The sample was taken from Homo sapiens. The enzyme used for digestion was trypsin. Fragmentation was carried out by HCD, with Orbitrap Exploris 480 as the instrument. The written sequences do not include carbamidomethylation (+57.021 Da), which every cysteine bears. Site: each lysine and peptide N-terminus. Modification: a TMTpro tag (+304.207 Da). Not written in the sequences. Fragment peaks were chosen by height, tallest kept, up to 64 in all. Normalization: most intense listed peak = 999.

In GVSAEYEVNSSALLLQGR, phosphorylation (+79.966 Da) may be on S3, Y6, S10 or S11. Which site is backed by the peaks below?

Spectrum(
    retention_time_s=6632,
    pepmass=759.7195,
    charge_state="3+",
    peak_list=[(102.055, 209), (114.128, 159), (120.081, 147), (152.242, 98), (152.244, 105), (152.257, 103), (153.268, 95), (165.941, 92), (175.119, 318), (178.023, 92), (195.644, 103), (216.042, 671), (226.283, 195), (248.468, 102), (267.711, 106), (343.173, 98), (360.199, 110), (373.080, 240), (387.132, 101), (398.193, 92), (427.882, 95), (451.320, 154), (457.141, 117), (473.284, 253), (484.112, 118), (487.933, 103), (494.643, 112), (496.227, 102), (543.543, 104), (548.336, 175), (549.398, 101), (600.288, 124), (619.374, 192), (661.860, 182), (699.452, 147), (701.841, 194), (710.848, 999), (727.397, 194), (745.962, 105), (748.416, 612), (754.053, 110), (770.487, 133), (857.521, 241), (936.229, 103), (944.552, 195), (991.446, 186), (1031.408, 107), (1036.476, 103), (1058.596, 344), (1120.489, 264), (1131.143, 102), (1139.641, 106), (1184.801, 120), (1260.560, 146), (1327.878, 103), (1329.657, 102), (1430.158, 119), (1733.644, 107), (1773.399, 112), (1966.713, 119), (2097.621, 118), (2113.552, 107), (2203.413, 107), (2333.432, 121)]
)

Answer: Y6 (GVSAEY(+79.97)EVNSSALLLQGR). b3 at 548.336, b4 at 619.374 and b5 at 748.416: consistent with Y6, not with S3. There is a fit between y9 at 944.552, y10 at 1058.596 and b7 at 1120.489 and Y6, and none between y9 at 944.552, y10 at 1058.596 and b7 at 1120.489 and S10. y8 at 857.521, y10 at 1058.596 and b7 at 1120.489 can be explained by Y6 but not by S11.

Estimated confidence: 0.99
Fragment matches: immonium E (102.055), y1 (175.119), immonium Y(ph) (216.042), y3-NH3 (343.173), y3 (360.199), y4 (473.284), b3 (548.336), b4 (619.374), y6 (699.452), b5 (748.416), y7 (770.487), y8 (857.521), y9 (944.552), b6 (991.446), y10 (1058.596), b7 (1120.489)